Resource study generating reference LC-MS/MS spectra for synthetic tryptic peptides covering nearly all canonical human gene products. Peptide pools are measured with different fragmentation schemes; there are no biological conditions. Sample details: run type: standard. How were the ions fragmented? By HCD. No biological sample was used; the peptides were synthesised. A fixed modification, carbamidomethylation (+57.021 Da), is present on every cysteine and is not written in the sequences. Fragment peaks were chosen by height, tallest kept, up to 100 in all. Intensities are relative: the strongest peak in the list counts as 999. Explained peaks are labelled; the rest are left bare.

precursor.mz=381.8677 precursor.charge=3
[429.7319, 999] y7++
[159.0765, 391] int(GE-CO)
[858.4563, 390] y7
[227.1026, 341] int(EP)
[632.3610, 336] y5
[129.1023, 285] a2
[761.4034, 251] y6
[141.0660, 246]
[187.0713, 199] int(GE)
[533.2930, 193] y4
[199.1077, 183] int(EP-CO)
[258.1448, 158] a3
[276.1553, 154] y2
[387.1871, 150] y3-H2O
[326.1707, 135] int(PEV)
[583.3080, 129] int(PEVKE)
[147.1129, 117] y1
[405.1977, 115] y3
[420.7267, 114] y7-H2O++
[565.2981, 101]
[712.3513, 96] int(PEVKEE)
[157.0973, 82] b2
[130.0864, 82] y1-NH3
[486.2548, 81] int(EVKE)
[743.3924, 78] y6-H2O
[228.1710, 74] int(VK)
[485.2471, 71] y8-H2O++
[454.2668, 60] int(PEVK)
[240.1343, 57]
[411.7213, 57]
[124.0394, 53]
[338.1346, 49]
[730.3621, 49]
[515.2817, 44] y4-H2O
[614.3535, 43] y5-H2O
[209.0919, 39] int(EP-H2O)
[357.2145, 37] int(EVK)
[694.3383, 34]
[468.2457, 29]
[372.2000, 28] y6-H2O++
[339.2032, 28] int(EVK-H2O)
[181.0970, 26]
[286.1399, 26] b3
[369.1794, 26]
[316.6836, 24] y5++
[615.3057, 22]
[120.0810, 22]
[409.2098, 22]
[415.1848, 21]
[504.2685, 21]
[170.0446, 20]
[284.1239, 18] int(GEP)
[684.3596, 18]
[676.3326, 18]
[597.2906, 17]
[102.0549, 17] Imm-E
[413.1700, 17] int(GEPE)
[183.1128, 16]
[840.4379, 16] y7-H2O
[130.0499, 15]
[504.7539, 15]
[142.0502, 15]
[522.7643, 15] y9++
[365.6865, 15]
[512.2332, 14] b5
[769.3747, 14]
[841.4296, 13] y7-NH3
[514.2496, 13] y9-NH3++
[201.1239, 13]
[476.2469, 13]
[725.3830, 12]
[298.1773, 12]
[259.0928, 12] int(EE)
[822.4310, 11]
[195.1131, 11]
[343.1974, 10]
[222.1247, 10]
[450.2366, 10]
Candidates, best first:
- VGEPEVKEEK	0.99
Elemental formula: C49H82N12O19; Calculated monoisotopic mass: 1142.5819 Da; Intensity explained: 84%; Neutral mass: 1142.581 Da